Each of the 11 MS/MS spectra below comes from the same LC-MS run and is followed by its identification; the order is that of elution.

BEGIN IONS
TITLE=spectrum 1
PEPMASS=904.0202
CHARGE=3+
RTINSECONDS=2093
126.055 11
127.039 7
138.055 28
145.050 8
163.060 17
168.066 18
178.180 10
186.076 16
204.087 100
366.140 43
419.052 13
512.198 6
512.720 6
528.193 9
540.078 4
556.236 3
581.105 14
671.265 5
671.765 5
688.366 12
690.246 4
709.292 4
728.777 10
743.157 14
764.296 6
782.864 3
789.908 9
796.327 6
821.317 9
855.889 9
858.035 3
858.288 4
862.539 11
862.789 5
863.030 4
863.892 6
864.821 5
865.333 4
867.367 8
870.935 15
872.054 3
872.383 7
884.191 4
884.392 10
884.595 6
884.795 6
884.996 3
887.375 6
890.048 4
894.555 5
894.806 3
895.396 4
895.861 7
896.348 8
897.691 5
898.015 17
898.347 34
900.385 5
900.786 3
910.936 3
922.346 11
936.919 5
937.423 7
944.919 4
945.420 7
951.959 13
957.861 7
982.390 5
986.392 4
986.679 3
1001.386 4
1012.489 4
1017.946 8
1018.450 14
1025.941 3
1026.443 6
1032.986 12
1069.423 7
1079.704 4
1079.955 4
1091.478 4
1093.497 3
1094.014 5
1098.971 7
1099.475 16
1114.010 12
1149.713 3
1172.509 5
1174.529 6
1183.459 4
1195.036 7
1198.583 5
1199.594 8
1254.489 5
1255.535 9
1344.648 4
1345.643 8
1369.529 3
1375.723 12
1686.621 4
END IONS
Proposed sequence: RYESYGMHSDDDANSDASSAC[Carbamidomethyl]SER (90%)
Elemental formula: C105H156N34O47S2
Precursor mass error: +3.1 ppm
Assigned peaks: 512.720 b8^2, 556.236 b9^2, 671.265 b11^2, 671.765 b11^2 M+1, 709.292 y6, 728.777 b12^2, 764.296 b13^2, 796.327 y7, 821.317 b14^2, 867.367 y8, 887.375 b7, 898.015 precursor-H2O^3, 898.347 precursor-NH3^3, 922.346 b16^2, 957.861 b17^2, 982.390 y9, 1001.386 b18^2, 1069.423 y10, 1183.459 y11, 1369.529 y13, 1686.621 y16

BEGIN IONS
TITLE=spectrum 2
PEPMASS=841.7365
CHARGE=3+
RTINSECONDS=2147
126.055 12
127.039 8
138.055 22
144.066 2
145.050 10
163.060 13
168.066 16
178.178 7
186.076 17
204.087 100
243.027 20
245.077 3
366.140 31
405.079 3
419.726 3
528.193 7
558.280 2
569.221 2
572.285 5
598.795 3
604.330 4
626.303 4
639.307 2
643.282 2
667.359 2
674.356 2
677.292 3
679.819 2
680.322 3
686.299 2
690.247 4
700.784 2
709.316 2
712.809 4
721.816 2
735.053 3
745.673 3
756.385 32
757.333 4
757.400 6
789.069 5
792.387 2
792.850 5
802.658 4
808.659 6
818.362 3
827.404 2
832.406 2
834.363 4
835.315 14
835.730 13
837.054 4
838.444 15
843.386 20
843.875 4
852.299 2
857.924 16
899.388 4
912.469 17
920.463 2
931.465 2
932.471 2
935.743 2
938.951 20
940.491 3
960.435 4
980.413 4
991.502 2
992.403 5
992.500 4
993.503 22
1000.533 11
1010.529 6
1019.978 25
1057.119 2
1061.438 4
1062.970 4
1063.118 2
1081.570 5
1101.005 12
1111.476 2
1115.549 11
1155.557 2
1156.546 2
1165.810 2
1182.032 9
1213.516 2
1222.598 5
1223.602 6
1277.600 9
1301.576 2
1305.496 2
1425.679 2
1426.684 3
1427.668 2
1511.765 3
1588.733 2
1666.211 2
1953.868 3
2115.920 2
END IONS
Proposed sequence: IATIHEC[Carbamidomethyl]DSGEASAAATPHPATTSK (90%)
Elemental formula: C104H167N31O40S
Precursor mass error: +6.7 ppm
Protein match: Voltage-dependent calcium channel beta subunit-associated regulatory protein (Cbarp, Q66L44)
Location: 174-198
Assigned peaks: 419.726 y8^2, 604.330 y6, 677.292 b13-H2O^2, 686.299 b13^2, 712.809 b14-H2O^2, 721.816 b14^2, 757.333 b15^2, 792.387 y17^2, 792.850 b16^2, 834.363 b17-H2O^2, 835.730 precursor-H2O^3, 838.444 y8, 843.386 b17^2, 960.435 b19^2, 993.503 y10-NH3, 1010.529 y10, 1062.970 y21^2, 1081.570 y11, 1213.516 b11, 1222.598 y13-NH3, 1223.602 y13-NH3 M+1

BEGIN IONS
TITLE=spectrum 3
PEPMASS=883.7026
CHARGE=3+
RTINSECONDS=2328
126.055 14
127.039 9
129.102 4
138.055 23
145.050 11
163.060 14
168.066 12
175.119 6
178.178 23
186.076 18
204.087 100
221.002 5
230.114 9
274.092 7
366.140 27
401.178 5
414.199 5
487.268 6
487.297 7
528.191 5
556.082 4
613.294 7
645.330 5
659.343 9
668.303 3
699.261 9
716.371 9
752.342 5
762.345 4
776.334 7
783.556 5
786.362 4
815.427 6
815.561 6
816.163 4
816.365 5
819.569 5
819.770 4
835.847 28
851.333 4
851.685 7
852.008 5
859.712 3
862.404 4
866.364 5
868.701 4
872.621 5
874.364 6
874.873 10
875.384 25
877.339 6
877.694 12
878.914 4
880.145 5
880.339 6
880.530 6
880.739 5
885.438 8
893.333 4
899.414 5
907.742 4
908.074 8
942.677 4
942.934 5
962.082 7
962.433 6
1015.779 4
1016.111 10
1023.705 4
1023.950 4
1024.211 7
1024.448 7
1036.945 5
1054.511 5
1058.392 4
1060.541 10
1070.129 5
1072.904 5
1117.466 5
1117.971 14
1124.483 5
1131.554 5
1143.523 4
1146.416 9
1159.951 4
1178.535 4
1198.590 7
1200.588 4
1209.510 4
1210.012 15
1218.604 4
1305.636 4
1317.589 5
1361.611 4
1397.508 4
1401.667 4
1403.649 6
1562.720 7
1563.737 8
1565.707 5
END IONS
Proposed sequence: REDEDEENEWGEEEEEQPSKR (90%)
Elemental formula: C106H157N31O49
Precursor mass error: +4.3 ppm
Protein match: Spliceosome associated factor 3, U4/U6 recycling protein (Sart3, Q9JLI8)
Location: 625-645
Assigned peaks: 175.119 y1, 401.178 b3, 487.297 y4, 752.342 y12^2, 877.694 precursor-H2O^3, 1072.904 b17-H2O^2, 1146.416 b9, 1317.589 y11

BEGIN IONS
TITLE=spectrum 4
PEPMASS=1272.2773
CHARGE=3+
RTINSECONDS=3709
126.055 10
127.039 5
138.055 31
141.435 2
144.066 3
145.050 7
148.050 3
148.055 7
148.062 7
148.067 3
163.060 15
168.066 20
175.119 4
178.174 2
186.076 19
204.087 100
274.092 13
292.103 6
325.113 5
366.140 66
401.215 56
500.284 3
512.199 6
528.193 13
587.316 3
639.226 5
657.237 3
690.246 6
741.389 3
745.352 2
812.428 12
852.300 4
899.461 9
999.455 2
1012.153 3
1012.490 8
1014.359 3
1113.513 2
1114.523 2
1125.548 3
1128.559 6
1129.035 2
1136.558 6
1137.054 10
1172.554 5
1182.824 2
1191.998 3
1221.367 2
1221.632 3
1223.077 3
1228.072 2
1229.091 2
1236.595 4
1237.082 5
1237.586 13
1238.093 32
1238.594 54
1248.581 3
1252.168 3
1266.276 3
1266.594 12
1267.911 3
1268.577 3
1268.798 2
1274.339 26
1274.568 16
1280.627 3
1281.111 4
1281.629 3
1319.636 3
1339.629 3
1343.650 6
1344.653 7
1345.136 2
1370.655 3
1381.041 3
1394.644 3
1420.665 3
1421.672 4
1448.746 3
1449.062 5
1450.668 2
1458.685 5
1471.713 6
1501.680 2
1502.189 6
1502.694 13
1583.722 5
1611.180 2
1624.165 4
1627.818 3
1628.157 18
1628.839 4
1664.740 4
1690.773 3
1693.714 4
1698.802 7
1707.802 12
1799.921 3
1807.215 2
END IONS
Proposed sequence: KQQGLDDAEQGSLSDDAASVSQIQSQTQSPQSVPER (90%)
Elemental formula: C154H252N48O65
Precursor mass error: +5.5 ppm
Protein match: Gamma-adducin (Add3, Q9QYB5)
Location: 572-607
Assigned peaks: 175.119 y1, 401.215 y3, 500.284 y4, 587.316 y5, 812.428 y7, 899.461 y8, 999.455 b20-H2O^2, 1113.513 b10, 1114.523 b10 M+1, 1128.559 y10, 1172.554 b23^2, 1223.077 y23^2, 1228.072 b24-NH3^2, 1236.595 b24^2, 1238.594 y11-H2O, 1266.276 precursor-H2O^3, 1266.594 precursor-NH3^3, 1343.650 y12, 1344.653 y12 M+1, 1370.655 b13, 1394.644 b27^2, 1458.685 b28^2, 1471.713 y13, 1502.189 b29^2, 1502.694 b29^2 M+1, 1698.802 b33-H2O^2, 1707.802 b33^2

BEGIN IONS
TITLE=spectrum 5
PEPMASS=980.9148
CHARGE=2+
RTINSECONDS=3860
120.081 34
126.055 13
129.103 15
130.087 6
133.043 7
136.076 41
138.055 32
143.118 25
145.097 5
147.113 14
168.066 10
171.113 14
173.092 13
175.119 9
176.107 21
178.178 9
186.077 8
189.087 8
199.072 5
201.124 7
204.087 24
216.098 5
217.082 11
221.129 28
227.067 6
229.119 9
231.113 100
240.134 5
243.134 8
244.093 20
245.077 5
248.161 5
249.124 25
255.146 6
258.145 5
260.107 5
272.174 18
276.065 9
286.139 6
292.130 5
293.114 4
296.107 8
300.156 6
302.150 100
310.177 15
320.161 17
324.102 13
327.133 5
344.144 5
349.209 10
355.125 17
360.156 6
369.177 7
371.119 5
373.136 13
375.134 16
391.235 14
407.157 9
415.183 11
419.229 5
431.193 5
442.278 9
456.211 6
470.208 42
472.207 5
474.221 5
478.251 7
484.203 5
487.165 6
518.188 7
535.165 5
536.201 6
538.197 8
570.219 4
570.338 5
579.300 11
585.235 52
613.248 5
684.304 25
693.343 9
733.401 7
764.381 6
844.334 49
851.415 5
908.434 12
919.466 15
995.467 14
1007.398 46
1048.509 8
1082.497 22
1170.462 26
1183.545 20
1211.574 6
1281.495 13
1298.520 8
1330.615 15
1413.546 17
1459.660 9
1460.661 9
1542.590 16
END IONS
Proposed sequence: FTAVEDQYYC[Carbamidomethyl]VDC[Carbamidomethyl]YK (99%)
Elemental formula: C87H121N19O29S2
Precursor mass error: +6.7 ppm
Assigned peaks: 120.081 F immonium, 129.103 y1-H2O, 130.087 y1-NH3, 133.043 C(cam) immonium, 136.076 Y immonium, 143.118 int(AV-CO), 145.097 int(TA-CO), 147.113 y1, 171.113 int(AV), 173.092 int(TA), 201.124 int(VE-CO), 216.098 int(DQ-CO), 221.129 a2, 227.067 int(ED-H2O), 229.119 int(VE), 231.113 b2-H2O, 244.093 int(DQ), 245.077 int(ED), 249.124 b2, 260.107 int(C[Carbamidomethyl]V), 276.065 int(DC[Carbamidomethyl]), 292.130 int(QY), 296.107 int(YC[Carbamidomethyl]-CO), 300.156 int(AVE), 302.150 b3-H2O, 310.177 y2, 320.161 b3, 324.102 int(YC[Carbamidomethyl]), 327.133 int(YY), 344.144 int(VED), 355.125 int(EDQ-H2O), 373.136 int(EDQ), 375.134 int(C[Carbamidomethyl]VD), 391.235 a4, 407.157 int(DQY), 415.183 int(AVED), 419.229 b4, 470.208 y3, 472.207 int(VEDQ), 487.165 int(YYC[Carbamidomethyl]), 535.165 int(C[Carbamidomethyl]VDC[Carbamidomethyl]), 536.201 int(EDQY), 538.197 int(YC[Carbamidomethyl]VD), 570.219 int(DQYY), 585.235 y4, 684.304 y5, 844.334 y6, 1007.398 y7, 1170.462 y8, 1281.495 y9-NH3, 1298.520 y9, 1413.546 y10, 1542.590 y11
Likely also present: SENGLEFTSSGSANTETTK (2+, m/z 980.45): 217.082 b2, 248.161 y2, 349.209 y3, 478.251 y4, 579.300 y5, 693.343 y6, 764.381 y7, 851.415 y8, 908.434 y9, 995.467 y10, 1082.497 y11, 1183.545 y12, 1330.615 y13, 1459.660 y14

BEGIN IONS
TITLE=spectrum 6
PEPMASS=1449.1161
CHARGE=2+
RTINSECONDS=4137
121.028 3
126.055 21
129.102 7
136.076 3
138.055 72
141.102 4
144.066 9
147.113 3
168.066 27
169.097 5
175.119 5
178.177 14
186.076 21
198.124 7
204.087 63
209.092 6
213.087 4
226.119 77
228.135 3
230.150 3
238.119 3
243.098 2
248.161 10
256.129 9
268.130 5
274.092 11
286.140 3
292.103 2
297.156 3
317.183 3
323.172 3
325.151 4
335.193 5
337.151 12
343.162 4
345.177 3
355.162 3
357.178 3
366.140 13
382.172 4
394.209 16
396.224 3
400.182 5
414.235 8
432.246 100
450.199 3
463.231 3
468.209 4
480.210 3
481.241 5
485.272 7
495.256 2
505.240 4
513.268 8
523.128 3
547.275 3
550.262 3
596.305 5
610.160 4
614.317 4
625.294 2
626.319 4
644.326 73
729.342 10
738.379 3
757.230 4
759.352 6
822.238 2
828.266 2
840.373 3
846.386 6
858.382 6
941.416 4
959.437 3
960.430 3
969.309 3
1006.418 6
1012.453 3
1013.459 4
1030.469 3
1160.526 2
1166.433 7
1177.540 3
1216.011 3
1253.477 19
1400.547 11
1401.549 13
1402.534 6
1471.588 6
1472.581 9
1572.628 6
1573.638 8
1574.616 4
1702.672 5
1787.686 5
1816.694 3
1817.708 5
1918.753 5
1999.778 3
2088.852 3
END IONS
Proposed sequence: [Acetyl]-AEPQPASSGLTDETAFSC[Carbamidomethyl]C[Carbamidomethyl]SDPDPSTK (99%)
Elemental formula: C118H181N31O50S2
Precursor mass error: +5.6 ppm
Protein match: Lactoylglutathione lyase (Glo1, Q9CPU0)
Location: 2-28
Assigned peaks: 129.102 y1-H2O, 147.113 y1, 230.150 y2-H2O, 238.119 int(PAS-H2O), 243.098 b2, 248.161 y2, 256.129 int(PAS), 268.130 int(PST-H2O), 286.140 int(PST), 297.156 int(QPA), 317.183 y3-H2O, 323.172 int(PQP), 335.193 y3, 337.151 int(EPQ-H2O), 343.162 int(PASS), 345.177 int(SSGL), 355.162 int(EPQ), 394.209 int(PQPA), 400.182 int(PASSG), 414.235 y4-H2O, 432.246 y4, 450.199 b4-H2O, 468.209 b4, 481.241 int(PQPAS), 513.268 int(PASSGL), 523.128 int(C[Carbamidomethyl]C[Carbamidomethyl]SD), 547.275 y5, 626.319 y6-H2O, 644.326 y6, 759.352 y7, 846.386 y8, 1006.418 y9, 1253.477 y11, 1400.547 y12, 1401.549 y12 M+1, 1471.588 y13, 1472.581 y13 M+1, 1572.628 y14, 1573.638 y14 M+1, 1816.694 y16, 1817.708 y16 M+1

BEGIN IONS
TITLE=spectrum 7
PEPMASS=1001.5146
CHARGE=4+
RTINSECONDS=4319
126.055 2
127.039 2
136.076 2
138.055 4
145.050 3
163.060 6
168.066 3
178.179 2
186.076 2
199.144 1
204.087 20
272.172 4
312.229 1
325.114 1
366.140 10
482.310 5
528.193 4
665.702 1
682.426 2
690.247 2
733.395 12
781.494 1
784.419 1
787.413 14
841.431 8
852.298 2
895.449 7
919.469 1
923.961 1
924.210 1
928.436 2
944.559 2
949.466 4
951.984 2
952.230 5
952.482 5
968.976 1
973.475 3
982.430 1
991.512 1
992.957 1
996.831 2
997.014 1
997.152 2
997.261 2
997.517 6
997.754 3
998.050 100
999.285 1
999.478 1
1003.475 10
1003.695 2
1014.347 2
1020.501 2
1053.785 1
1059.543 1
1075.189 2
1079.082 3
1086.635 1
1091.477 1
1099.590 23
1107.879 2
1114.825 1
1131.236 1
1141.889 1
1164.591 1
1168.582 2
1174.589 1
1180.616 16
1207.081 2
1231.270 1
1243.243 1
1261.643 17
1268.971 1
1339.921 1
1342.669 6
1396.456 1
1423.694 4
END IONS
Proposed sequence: VVLAETTNAHATLTGLHYYHQDWSHAAAYVTVPPLR (90%)
Elemental formula: C183H272N50O52
Precursor mass error: +2.9 ppm
Protein match: Dihydropyrimidinase-related protein 5 (Dpysl5, Q9EQF6)
Location: 266-301
Assigned peaks: 136.076 Y immonium, 199.144 b2, 312.229 b3, 482.310 y4, 682.426 y6, 781.494 y7, 784.419 y14^2, 944.559 y8, 949.466 b25^3, 951.984 y34^4, 952.230 y34^4 M+1, 952.482 y34^4 M+2, 996.831 b27^3, 997.014 precursor-H2O^4, 997.261 precursor-NH3^4, 997.517 precursor-NH3^4 M+1, 1020.501 b28^3, 1086.635 y10, 1107.879 b30^3, 1164.591 y31^3, 1174.589 b32^3, 1231.270 y33^3, 1268.971 y34^3, 1423.694 b25^2

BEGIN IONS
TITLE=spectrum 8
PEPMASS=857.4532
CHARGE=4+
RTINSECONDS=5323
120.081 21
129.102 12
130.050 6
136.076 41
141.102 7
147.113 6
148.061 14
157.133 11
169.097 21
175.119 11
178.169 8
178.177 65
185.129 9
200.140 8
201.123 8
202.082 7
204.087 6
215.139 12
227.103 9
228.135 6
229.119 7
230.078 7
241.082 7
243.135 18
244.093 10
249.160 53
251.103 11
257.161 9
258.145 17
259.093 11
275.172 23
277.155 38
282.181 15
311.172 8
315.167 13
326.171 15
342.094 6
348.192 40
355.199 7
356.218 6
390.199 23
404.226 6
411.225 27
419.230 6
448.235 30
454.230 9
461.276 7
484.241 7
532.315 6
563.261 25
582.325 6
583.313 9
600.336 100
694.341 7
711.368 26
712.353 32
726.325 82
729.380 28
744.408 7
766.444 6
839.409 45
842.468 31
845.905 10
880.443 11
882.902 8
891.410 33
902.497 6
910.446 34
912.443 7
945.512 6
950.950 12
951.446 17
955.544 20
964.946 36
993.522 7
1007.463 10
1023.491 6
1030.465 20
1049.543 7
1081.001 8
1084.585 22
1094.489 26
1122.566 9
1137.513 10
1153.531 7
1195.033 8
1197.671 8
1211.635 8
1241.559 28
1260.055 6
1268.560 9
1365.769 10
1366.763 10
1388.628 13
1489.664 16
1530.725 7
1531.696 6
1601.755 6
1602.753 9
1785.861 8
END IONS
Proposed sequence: YIAIASTTVETAEPEKEVEPALELLEPIDQK (99%)
Elemental formula: C153H248N34O54
Precursor mass error: +3.8 ppm
Protein match: Rab GDP dissociation inhibitor alpha (Gdi1, P50396)
Location: 349-379
Assigned peaks: 129.102 y1-H2O, 136.076 Y immonium, 147.113 y1, 249.160 a2, 257.161 y2-H2O, 258.145 y2-NH3, 275.172 y2, 277.155 b2, 282.181 int(PAL), 326.171 int(VEP), 348.192 b3, 355.199 int(PEK), 356.218 int(LEL), 390.199 y3, 411.225 int(EPAL), 454.230 int(PIDQ), 461.276 b4, 484.241 int(EPEK), 532.315 b5, 582.325 y5-H2O, 583.313 y5-NH3, 600.336 y5, 711.368 y6-H2O, 712.353 y6-NH3, 729.380 y6, 842.468 y7, 902.497 b9-H2O, 955.544 y8, 1049.543 b10, 1084.585 y9, 1197.671 y10, 1365.769 y12, 1366.763 y12 M+1

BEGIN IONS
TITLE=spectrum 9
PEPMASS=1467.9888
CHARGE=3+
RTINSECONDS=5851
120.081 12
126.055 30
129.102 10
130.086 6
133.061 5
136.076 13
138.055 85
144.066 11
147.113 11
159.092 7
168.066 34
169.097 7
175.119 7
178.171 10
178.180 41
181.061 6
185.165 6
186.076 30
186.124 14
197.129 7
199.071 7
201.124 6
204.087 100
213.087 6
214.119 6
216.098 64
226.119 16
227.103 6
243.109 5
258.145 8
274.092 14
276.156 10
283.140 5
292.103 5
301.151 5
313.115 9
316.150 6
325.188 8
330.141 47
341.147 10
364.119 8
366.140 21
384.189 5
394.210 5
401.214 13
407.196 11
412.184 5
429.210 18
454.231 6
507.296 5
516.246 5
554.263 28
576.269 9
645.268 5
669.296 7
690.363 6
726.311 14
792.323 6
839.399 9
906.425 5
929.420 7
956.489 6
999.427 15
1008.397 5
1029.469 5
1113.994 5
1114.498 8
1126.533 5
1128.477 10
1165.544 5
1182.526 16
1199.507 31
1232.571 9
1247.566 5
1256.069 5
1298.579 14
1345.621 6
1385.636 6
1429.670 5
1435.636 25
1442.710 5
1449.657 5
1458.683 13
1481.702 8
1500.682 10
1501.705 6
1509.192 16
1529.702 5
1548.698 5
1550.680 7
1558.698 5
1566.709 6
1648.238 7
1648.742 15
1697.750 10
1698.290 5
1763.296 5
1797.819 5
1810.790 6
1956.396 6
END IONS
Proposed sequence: SQNVSM[Oxidation]ESEVYDTPENIVHGSGSQLFDHVAEC[Carbamidomethyl]LGDFMEK (99%)
Elemental formula: C186H281N49O69S3
Precursor mass error: +6.8 ppm
Protein match: Hexokinase-1 (Hk1, P17710)
Location: 158-196
Assigned peaks: 120.081 F immonium, 129.102 y1-H2O, 130.086 y1-NH3, 136.076 Y immonium, 147.113 y1, 186.124 int(NV-CO), 199.071 b2-NH3, 214.119 int(NV), 216.098 b2, 227.103 int(PE), 243.109 int(QN), 258.145 y2-H2O, 276.156 y2, 283.140 int(NVS-H2O), 301.151 int(NVS), 313.115 b3-NH3, 316.150 int(SEV), 330.141 b3, 341.147 int(PEN), 364.119 int(SM[Oxidation]E), 401.214 a4, 407.196 y3, 412.184 b4-NH3, 429.210 b4, 454.231 int(PENI), 516.246 b5, 554.263 y4, 645.268 b6-H2O, 669.296 y5, 690.363 int(PENIVH), 726.311 y6, 792.323 b7, 839.399 y7, 999.427 y8, 1008.397 b9, 1113.994 y20^2, 1114.498 y20^2 M+1, 1128.477 y9, 1182.526 y21^2, 1199.507 y10, 1298.579 y11, 1345.621 y24^2, 1435.636 y12, 1449.657 y26-H2O^2, 1458.683 y26^2, 1500.682 y27-NH3^2, 1509.192 y27^2, 1566.709 y28^2, 1648.238 y29^2, 1648.742 y29^2 M+1, 1697.750 y14

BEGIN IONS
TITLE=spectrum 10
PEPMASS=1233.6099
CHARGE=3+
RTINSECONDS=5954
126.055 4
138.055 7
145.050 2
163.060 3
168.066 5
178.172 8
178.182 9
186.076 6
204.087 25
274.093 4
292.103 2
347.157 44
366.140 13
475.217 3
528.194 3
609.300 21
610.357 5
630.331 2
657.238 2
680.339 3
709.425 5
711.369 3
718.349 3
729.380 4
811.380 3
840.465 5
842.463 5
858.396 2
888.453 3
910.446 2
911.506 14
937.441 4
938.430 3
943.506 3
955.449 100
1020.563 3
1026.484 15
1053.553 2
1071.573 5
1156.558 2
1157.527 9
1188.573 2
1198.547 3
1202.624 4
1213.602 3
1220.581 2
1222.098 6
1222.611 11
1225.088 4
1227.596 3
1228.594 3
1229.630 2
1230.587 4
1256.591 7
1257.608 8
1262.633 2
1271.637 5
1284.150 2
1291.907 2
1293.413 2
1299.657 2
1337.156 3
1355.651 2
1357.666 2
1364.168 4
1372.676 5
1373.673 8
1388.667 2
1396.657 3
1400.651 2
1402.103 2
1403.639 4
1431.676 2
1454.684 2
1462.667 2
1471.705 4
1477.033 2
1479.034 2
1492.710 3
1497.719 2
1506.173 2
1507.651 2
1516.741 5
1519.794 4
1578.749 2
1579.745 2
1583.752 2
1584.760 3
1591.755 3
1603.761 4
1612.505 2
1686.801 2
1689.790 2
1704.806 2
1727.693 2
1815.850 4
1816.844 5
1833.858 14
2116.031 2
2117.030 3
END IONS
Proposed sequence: AEAVATSVLTQMADQSTEPALSQIVMAPPSQAQPSGS (99%)
Elemental formula: C155H256N42O58S2
Precursor mass error: +7.1 ppm
Protein match: Cyclic AMP-dependent transcription factor ATF-2 (Atf2, P16951)
Location: 451-487
Assigned peaks: 347.157 y4, 475.217 y5, 609.300 int(PPSQAQ), 610.357 int(PALSQI), 711.369 b8-H2O, 729.380 b8, 842.463 b9, 858.396 y9, 937.441 y10-H2O, 938.430 y10-NH3, 943.506 b10, 955.449 y10, 1026.484 y11, 1053.553 b11-H2O, 1071.573 b11, 1157.527 y12, 1202.624 b12, 1227.596 precursor-H2O^3, 1256.591 y13, 1388.667 b14, 1497.719 y15, 1516.741 b15, 1584.760 y16, 1603.761 b16, 1686.801 b17-H2O, 1704.806 b17, 1815.850 b18-H2O, 1816.844 b18-NH3, 1833.858 b18

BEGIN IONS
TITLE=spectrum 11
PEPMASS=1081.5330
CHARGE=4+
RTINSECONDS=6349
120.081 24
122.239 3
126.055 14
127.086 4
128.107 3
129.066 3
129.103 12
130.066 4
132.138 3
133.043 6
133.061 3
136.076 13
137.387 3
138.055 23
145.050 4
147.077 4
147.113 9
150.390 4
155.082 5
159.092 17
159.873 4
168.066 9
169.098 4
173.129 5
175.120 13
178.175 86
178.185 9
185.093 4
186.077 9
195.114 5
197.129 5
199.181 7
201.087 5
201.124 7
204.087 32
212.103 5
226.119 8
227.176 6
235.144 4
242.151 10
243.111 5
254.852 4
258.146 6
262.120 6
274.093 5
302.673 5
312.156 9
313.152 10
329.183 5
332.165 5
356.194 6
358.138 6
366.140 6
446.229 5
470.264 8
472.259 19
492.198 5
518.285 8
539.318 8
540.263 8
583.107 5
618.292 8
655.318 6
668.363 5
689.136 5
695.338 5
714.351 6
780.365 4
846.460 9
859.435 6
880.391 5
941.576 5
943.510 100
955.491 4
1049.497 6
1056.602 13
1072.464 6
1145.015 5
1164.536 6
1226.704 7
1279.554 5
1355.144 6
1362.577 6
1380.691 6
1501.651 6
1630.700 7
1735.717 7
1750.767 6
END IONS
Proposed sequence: FNAGDLLQIVNQDDANWWQAC[Carbamidomethyl]HVEGGSAGLIPSQLLEEK (90%)
Elemental formula: C190H288N52O62S
Precursor mass error: +7.5 ppm
Assigned peaks: 120.081 F immonium, 129.103 y1-H2O, 133.043 C(cam) immonium, 147.113 y1, 159.092 W immonium, 242.151 int(AGL), 243.111 int(NAG), 258.146 y2-H2O, 262.120 b2, 313.152 int(PSQ), 329.183 int(SQL), 358.138 int(NQD), 470.264 int(DLLQ), 472.259 y8^2, 518.285 y4, 539.318 int(PSQLL), 618.292 b6, 668.363 int(PSQLLE), 714.351 b7-NH3, 846.460 y7, 859.435 b8, 943.510 y8, 955.491 b9-NH3, 1056.602 y9, 1226.704 y11

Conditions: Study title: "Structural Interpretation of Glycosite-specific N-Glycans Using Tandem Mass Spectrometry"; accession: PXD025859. Conditions of this sample: organism: Mus musculus; material: brain; treatment: untreated; extract: MAX glycopeptide enrichment. enzyme=trypsin. Fragmentation: HCD; instrument: Orbitrap Fusion Lumos.